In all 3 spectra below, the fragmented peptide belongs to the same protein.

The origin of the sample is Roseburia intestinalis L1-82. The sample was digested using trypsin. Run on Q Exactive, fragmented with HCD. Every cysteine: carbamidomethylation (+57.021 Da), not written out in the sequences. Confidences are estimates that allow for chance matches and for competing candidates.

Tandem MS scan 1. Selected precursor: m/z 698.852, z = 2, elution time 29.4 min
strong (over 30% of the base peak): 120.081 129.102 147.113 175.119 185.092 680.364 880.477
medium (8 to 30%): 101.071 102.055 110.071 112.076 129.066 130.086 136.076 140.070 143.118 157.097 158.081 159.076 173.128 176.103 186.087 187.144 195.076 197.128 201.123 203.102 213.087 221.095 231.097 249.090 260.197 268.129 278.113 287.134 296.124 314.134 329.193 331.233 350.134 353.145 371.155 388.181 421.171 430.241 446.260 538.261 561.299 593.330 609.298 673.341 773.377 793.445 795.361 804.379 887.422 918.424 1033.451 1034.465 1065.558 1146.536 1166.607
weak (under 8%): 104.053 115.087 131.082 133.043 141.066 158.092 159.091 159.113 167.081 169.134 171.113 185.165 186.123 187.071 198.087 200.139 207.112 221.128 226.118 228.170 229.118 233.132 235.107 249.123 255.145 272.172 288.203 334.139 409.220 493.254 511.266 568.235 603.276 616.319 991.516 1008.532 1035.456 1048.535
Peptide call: ETTGQSISFDAIK
Conf.: confident
Peak labels: 101.071: Q immonium, 102.055: a(1), 120.081: F immonium, 129.102: y(1)-H2O, 130.086: y(1)-NH3, 147.113: y(1), 203.102: a(2), 213.087: b(2)-H2O, 231.097: b(2), 260.197: y(2), 287.134: TGQ internal, 314.134: b(3)-H2O, 331.233: y(3), 334.139: FDA internal, 350.134: SFD internal, 371.155: b(4)-H2O, 388.181: TTGQ internal, 421.171: SFDA internal, 446.260: y(4), 593.330: y(5), 680.364: y(6), 793.445: y(7), 804.379: b(8), 880.477: y(8), 991.516: y(9)-NH3, 1008.532: y(9), 1048.535: y(10)-NH3, 1065.558: y(10), 1166.607: y(11)
Likely also present: M[Oxidation]TLDNMGWTGPR (2+), giving 175.119: y(1), 249.090: b(2), 272.172: y(2), 329.193: y(3), 430.241: y(4), 616.319: y(5), 673.341: y(6), 918.424: y(8), 1033.451: y(9), 1146.536: y(10)

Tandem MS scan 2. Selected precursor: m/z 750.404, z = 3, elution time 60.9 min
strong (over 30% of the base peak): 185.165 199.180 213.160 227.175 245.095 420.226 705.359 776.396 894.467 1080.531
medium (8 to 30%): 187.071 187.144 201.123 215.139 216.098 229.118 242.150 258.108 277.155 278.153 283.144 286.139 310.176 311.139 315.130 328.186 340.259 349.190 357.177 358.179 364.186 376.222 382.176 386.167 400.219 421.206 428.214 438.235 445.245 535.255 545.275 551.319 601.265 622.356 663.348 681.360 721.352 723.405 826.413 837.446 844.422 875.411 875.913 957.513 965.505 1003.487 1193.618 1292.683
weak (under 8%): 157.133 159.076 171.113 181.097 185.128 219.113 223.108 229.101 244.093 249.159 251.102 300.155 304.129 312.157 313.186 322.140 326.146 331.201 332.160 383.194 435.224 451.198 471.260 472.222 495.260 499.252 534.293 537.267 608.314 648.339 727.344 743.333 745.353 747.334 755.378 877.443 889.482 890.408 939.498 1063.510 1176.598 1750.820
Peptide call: VLYFASYIVLDAGNTALQYK
Conf.: confident
Peak labels: 185.165: a(2), 213.160: b(2), 244.093: DAG internal, 300.155: LDA internal, 304.129: ASY-H2O internal, 310.176: y(2), 313.186: ALQ internal, 322.140: ASY internal, 328.186: VLD internal, 357.177: LDAG internal, 364.186: SYI internal, 376.222: b(3), 382.176: YFA internal, 400.219: NTAL internal, 421.206: y(3)-NH3, 435.224: ASYI internal, 438.235: y(3), 495.260: LYFA internal, 534.293: y(4)-NH3, 551.319: y(4), 622.356: y(5), 663.348: b(6)-H2O, 681.360: b(6), 723.405: y(6), 826.413: b(7)-H2O, 837.446: y(7), 844.422: b(7), 877.443: y(8)-NH3, 894.467: y(8), 939.498: b(8)-H2O, 957.513: b(8), 965.505: y(9), 1063.510: y(10)-NH3, 1080.531: y(10), 1176.598: y(11)-NH3, 1193.618: y(11), 1292.683: y(12)
Likely also present: ILIPM[Oxidation]INEAAFIKM[Oxidation]EGVSDIAGIDAAMK (4+), giving 227.175: b(2), 278.153: y(2), 340.259: b(3), 349.190: y(3), 420.226: y(4), 535.255: y(5), 648.339: y(6), 705.359: y(7), 776.396: y(8), 889.482: y(9)

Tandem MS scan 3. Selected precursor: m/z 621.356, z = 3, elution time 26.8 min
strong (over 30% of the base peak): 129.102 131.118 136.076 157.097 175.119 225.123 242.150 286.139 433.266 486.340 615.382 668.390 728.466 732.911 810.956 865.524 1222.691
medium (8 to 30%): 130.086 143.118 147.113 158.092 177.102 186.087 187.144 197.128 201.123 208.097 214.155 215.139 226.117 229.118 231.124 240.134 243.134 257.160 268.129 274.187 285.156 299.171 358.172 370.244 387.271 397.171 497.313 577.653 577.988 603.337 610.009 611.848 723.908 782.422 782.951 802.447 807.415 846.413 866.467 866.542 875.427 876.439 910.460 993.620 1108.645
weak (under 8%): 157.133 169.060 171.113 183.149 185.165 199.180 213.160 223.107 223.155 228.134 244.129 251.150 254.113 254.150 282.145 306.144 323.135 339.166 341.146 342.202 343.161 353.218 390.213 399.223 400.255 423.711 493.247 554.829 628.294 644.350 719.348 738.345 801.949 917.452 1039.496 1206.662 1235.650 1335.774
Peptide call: LQGVEINDKHIEVIVR
Conf.: confident
Peak labels: 129.102: GV-CO internal, 157.097: GV internal, 158.092: y(1)-NH3, 175.119: y(1), 185.165: VI-CO internal, 186.087: QG internal, 201.123: VE-CO internal, 213.160: VI internal, 214.155: a(2), 215.139: EI-CO internal, 223.155: HI-CO internal, 225.123: b(2)-NH3, 228.134: IN internal, 229.118: VE internal, 242.150: b(2), 243.134: EI internal, 244.129: DK internal, 251.150: HI internal, 257.160: y(2)-NH3, 268.129: GVE-H2O internal, 274.187: y(2), 282.145: b(3)-NH3, 285.156: QGV internal, 286.139: GVE internal, 299.171: b(3), 342.202: VEI internal, 343.161: IND internal, 358.172: NDK internal, 370.244: y(3)-NH3, 387.271: y(3), 399.223: GVEI internal, 433.266: y(7)++, 486.340: y(4), 497.313: y(8)++, 554.829: y(9)++, 603.337: y(10)-NH3++, 611.848: y(10)++, 615.382: y(5), 668.390: y(11)++, 723.908: y(12)-H2O++, 728.466: y(6), 732.911: y(12)++, 801.949: y(14)-H2O++, 802.447: y(14)-NH3++, 810.956: y(14)++, 865.524: y(7), 866.467: y(15)-NH3++, 993.620: y(8), 1108.645: y(9), 1222.691: y(10), 1335.774: y(11)

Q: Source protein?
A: DNA-directed RNA polymerase subunit beta' (rpoC, C7GG92).

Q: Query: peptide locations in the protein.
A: ETTGQSISFDAIK (8-20), VLYFASYIVLDAGNTALQYK (137-156), LQGVEINDKHIEVIVR (1054-1069).

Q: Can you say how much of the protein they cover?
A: 49 of 1223 residues (4%).